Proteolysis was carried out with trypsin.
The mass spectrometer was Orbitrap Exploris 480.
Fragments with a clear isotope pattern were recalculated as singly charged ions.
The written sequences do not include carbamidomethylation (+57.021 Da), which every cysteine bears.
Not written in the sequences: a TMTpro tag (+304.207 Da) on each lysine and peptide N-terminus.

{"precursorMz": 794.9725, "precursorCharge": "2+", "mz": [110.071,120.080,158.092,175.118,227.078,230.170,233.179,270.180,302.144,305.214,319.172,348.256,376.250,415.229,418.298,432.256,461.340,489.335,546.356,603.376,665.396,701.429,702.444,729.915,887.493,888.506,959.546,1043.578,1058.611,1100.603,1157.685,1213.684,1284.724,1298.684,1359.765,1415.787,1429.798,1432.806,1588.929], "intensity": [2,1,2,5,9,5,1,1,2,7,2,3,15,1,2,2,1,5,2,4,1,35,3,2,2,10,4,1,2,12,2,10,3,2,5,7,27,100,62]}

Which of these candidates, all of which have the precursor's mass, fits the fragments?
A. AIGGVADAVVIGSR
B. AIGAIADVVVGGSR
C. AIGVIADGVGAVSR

The answer is A.

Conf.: 99%
Marked peaks: 158.092: y1-NH3; 175.118: y1; 270.180: AVV internal; 302.144: y3-NH3; 305.214: cleaved tag; 319.172: y3; 348.256: a1; 376.250: b1; 415.229: y4-NH3; 432.256: y4; 461.340: a2; 489.335: b2; 546.356: b3; 603.376: b4; 701.429: y7; 702.444: b5; 887.493: y9; 888.506: b7; 959.546: b8; 1043.578: y11; 1058.611: b9; 1100.603: y12; 1157.685: b10; 1213.684: y13; 1588.929: prec